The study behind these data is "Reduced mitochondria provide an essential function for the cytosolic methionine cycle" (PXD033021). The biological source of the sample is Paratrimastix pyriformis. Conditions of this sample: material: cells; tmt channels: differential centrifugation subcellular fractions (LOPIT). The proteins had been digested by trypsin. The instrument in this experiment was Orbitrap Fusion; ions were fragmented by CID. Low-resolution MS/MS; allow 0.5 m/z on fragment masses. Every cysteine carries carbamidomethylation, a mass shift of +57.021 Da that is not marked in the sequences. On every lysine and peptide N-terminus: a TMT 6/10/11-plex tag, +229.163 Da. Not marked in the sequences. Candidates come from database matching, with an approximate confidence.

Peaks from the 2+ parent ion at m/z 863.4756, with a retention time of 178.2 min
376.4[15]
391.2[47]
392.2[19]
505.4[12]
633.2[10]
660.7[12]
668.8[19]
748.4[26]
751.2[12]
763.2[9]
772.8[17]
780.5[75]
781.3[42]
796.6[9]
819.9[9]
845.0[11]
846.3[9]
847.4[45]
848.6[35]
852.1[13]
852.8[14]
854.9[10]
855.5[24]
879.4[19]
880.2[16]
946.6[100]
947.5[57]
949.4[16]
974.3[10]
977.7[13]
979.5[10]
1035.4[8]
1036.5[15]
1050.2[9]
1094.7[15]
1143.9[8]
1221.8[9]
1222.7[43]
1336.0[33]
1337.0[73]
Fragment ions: 391.2 y3+, 505.4 y4+, 633.2 y5+, 780.5 y6+, 879.4 y7+, 748.4 b4+, 847.4 b5+, 946.6 b6+, 1221.8 b8+, 1336.0 b9+, 781.3 y6+ 13C, 947.5 b6+ 13C
Peptide candidates:
* EYLLVVFQNPQF 99%
Modifications: only the fixed ones | Calculated monoisotopic mass: 1724.9340 Da | Precursor mass error: +1.5 ppm | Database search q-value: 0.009 | From protein: Dynein light chain roadblock (PAPYR_4000, A0ABQ8URF1) | Observed mass: 1724.937 Da